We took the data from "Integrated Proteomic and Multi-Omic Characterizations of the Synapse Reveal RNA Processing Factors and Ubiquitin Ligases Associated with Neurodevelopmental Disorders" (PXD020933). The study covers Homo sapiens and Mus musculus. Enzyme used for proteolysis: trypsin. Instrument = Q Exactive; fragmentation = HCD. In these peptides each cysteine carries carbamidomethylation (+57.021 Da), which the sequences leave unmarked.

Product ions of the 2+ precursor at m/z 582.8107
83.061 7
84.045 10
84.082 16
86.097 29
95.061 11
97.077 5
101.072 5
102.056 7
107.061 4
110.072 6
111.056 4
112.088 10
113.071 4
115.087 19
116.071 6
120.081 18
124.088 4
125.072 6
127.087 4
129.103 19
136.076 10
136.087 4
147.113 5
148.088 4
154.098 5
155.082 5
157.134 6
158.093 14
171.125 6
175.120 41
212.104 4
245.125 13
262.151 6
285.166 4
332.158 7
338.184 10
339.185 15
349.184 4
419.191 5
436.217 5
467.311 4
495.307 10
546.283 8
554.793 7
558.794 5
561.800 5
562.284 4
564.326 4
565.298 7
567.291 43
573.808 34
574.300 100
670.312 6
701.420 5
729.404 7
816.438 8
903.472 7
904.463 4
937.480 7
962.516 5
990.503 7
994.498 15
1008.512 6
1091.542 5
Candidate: RKM(ox)LPSSSSR, good, 95%
Molecular formula: C46H85N17O16S
Calculated monoisotopic mass: 1163.6081 Da
Error: -1.1 ppm
Cleavages seen: 5 of 9
From protein: Uncharacterized protein NKAPD1 (NKAPD1, Q6ZUT1)
Protein positions: 49-58
Measured neutral mass: 1163.607 Da
Stretches of unproven order: K2-S6
Peak identities: imm. K-NH3 84.082, imm. L/I 86.097, imm. R-NH3 112.088, y1-NH3 158.093, y1 175.120, y2-NH3 245.125, y2 262.151, y3-NH3 332.158, y3 349.184, y4-NH3 419.191, y4 436.217, precursor-H2O++ 573.808, precursor-NH3++ 574.300, b6 729.404, b7 816.438, b8 903.472, b9 990.503, y9 1008.512